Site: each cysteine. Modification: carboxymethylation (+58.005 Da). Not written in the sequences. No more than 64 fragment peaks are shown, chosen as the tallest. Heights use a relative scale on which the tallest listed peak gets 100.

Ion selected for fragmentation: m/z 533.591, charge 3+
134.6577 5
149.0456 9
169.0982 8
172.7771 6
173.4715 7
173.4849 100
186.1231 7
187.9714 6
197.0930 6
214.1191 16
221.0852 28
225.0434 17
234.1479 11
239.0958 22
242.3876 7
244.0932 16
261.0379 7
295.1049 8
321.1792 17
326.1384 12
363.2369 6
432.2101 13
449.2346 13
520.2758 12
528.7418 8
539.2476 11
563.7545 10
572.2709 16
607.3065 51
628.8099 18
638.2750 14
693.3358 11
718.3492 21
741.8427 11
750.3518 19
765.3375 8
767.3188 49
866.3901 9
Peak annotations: 234.1479 is y2 +SK, 321.1792 is y3 +S, 449.2346 is y4 +Q, 520.2758 is y5 +A, 607.3065 is y6 +S, 528.7418 is y10 2+, 572.2709 is y11 2+ +S, 628.8099 is y12 2+ +L, 693.3358 is y13 2+ +E, 750.3518 is y14 2+ +N, 214.1191 is b2 +VN, 765.3375 is b7, 432.2101 is y4-NH3, 718.3492 is y7-NH3, 563.7545 is y11-NH3 2+, 741.8427 is y14-NH3 2+, 197.0930 is b2-NH3, 326.1384 is b3-NH3, 186.1231 is a2, 244.0932 is NE internal
Peptide: VNELSAEVQSAQSSK with a sodium ion in place of a proton (+21.982 Da); the site is not settled
Estimated confidence: probable
Organism: Mytilus edulis | Measured neutral mass: 1597.751 Da

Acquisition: This sample is of Mytilus edulis origin. Cleaved with trypsin. Instrument for these spectra: Orbitrap Fusion.